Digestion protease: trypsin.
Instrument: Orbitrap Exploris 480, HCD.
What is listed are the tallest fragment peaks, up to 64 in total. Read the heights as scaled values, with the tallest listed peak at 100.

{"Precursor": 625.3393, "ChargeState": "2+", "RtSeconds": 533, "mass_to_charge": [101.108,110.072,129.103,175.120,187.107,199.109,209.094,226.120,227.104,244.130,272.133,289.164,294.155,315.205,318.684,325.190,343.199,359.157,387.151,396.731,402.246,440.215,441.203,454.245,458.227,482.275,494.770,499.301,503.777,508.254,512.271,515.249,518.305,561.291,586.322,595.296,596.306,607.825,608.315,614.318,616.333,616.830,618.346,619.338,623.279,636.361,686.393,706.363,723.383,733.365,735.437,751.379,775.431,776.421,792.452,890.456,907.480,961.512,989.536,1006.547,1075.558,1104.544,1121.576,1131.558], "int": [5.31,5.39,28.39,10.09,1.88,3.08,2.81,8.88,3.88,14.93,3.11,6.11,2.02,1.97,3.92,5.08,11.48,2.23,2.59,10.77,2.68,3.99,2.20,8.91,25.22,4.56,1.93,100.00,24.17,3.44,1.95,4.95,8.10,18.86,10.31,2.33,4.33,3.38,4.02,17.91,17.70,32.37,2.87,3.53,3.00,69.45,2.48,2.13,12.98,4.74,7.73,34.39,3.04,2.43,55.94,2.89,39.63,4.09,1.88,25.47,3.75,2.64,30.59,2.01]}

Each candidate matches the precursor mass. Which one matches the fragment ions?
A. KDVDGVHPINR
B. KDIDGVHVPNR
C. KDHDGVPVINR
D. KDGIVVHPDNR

Candidate A, KDVDGVHPINR. The counts of b and y ions that match are 23 for A, 9 for B, 10 for C and 9 for D.

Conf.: secure
Fragment assignments: 101.11 [a1], 110.07 [immonium H], 175.12 [y1], 226.12 [b2-18], 227.10 [b2-17], 244.13 [b2], 272.13 [y2-17], 289.16 [y2], 294.16 [int GVH], 315.21 [a3], 318.68 [y5^2], 325.19 [b3-18], 343.20 [b3], 387.15 [int DVDG], 396.73 [y7^2], 402.25 [y3], 440.22 [b4-18], 441.20 [b4-17], 454.25 [y8^2], 458.23 [b4], 482.28 [y4-17], 494.77 [y9-18^2], 499.30 [y4], 503.78 [y9^2], 515.25 [b5], 561.29 [y10^2], 586.32 [a6], 596.31 [b6-18], 614.32 [b6], 616.33 [precursor-18^2], 616.83 [precursor-17^2], 619.34 [y5-17], 636.36 [y5], 723.38 [a7], 733.37 [b7-18], 735.44 [y6], 751.38 [b7], 775.43 [y7-17], 792.45 [y7], 890.46 [y8-17], 907.48 [y8], 961.51 [b9], 1006.55 [y9], 1075.56 [b10], 1104.54 [y10-17], 1121.58 [y10]